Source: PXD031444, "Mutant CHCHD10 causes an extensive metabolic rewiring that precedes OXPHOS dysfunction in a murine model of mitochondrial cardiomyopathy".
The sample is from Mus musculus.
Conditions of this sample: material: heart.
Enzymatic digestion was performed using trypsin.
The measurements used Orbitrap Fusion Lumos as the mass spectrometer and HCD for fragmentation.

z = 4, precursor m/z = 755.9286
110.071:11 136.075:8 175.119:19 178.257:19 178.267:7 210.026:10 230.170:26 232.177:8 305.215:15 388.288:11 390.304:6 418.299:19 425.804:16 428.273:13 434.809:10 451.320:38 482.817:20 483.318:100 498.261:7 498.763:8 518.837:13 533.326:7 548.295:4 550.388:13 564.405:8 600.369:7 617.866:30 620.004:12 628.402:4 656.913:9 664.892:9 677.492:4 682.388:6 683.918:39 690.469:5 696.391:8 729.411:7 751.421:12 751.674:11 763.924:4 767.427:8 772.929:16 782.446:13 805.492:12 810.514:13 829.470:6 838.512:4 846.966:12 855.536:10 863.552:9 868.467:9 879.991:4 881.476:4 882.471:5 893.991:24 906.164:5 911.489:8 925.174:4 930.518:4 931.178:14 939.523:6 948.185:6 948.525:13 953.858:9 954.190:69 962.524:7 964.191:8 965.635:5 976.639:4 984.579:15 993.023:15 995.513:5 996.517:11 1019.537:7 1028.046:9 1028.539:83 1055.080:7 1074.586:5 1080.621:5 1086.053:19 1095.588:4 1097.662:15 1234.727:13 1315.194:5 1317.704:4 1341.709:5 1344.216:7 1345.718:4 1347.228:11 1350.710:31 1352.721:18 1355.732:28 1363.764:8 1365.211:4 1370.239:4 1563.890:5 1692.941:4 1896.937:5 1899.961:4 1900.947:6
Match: [TMTpro]-LK[TMTpro]N[Deamidated]AYEESLEHLETFK[TMTpro]R
Estimated probability: 99%
PTMs: a TMTpro tag on the N-terminus, a TMTpro tag on K2, deamidation on N3 and a TMTpro tag on K16
Chemical formula: C118[13C]21H221N27[15N]6O40
Calculated monoisotopic mass: 3019.6800 Da
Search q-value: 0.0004
Precursor neutral mass: 3019.685 Da
Assignments: Imm-H = 110.071; Imm-Y = 136.075; y1 = 175.119; intact tag = 305.215; a1 = 390.304; b1 = 418.299; b2++ = 425.804; y4++ = 428.273; b3++ = 483.318; b4++ = 518.837; b5++ = 600.369; y7++ = 617.866; b6++ = 664.892; y8++ = 682.388; b7++ = 729.411; precursor-H2O++++ = 751.421; precursor-NH3++++ = 751.674; b8-H2O++ = 763.924; b8++ = 772.929; y10++ = 782.446; b9++ = 829.470; y4-NH3 = 838.512; y11++ = 846.966; y4 = 855.536; y16+++ = 868.467; b10++ = 893.991; y12++ = 911.489; b11++ = 962.524; b3 = 965.635; y5 = 984.579; y13++ = 993.023; y14-H2O++ = 1019.537; y14++ = 1028.539; b13-H2O++ = 1074.586; y15++ = 1086.053; y6 = 1097.662; y7 = 1234.727; y8 = 1363.764; y10 = 1563.890; y11 = 1692.941